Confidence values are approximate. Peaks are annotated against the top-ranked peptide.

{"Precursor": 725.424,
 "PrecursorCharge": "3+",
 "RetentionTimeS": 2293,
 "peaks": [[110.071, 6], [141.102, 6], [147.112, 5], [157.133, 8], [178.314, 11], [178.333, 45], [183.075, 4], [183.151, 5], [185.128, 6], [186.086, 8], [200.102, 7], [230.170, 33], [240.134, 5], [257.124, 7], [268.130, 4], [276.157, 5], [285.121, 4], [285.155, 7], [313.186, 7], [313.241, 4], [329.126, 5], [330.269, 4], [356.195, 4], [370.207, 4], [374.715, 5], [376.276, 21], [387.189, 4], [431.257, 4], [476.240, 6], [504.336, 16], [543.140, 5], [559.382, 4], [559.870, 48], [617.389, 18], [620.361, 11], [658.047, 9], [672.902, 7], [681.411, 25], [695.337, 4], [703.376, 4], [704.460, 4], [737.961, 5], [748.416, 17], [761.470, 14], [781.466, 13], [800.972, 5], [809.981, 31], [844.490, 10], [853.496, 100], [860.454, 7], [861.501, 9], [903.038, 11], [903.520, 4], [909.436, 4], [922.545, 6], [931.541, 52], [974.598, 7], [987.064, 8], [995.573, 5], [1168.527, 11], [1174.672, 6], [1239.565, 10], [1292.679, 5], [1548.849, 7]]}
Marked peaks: 376.276 y1 +K[TMT6plex], 504.336 y2 +Q, 704.460 y4 +SI, 761.470 y5 +G, 559.870 y6++ +K[TMT6plex], 617.389 y7++ +D, 681.411 y8++ +Q, 737.961 y9++ +I, 781.466 y10++ +S, 809.981 y11++ +G, 853.496 y12++ +S, 903.038 y13++ +V, 931.541 y14++ +G, 995.573 y15++ +Q, 185.128 b2 +IA, 313.186 b3 +Q, 370.207 b4 +G, 672.902 y8-NH3++, 800.972 y11-H2O++, 844.490 y12-H2O++, 922.545 y14-H2O++, 987.064 y15-NH3++, 157.133 a2, 186.086 int. QG, 200.102 int. AQ, 257.124 int. AQG, 285.155 int. QGV, 356.195 int. AQGV, 230.170 tag ion
Leading candidate: IAQGVSGSIQDK[TMT6plex]GSIQK[TMT6plex] [99%]
Explained intensity: 66%; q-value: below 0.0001; Protein: Inosine-5'-monophosphate dehydrogenase 1 (IMPDH1, P20839); Protein positions: 439-455; Organism: Homo sapiens

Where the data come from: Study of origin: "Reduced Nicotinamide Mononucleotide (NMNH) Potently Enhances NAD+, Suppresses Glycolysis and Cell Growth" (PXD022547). Sampled organism(s): Homo sapiens. Experimental condition: material: cultured cells. Protease for the digest: trypsin. Instrument and fragmentation method: Orbitrap Fusion Lumos, HCD.